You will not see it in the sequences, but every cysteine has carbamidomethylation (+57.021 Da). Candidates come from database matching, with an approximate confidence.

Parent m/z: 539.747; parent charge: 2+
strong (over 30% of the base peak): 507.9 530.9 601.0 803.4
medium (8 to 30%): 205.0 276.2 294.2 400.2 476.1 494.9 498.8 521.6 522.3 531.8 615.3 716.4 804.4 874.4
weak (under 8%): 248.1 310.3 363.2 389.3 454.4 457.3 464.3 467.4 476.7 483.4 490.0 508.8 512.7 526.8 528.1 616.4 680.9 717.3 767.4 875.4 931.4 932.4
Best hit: M[Oxidation]GASTASYFK (secure, 99%)
Calculated mass: 1077.4801 Da; Share of listed intensity explained: 50%; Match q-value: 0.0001; Order taken from the database: A6-S7
Labelled peaks: {"b(2)": 205.0, "a(3)": 248.1, "b(3) or y(2)-H2O": 276.2, "y(2)": 294.2, "b(4)": 363.2, "y(3)": 457.3, "b(5)": 464.3, "p-H2O++": 530.9, "y(5)": 615.3, "y(5) 13C": 616.4, "y(6)": 716.4, "y(6) 13C": 717.3, "b(8)-H2O": 767.4, "y(7)": 803.4, "y(7) 13C": 804.4, "y(8)": 874.4, "y(8) 13C": 875.4, "y(9)": 931.4, "b(9)": 932.4}

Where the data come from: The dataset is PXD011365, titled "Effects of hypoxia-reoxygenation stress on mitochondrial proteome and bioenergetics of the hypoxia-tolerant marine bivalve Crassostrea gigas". The sample is from Magallana gigas. Protease used: trypsin. Fragments were measured at unit resolution, so match them within 0.5 m/z.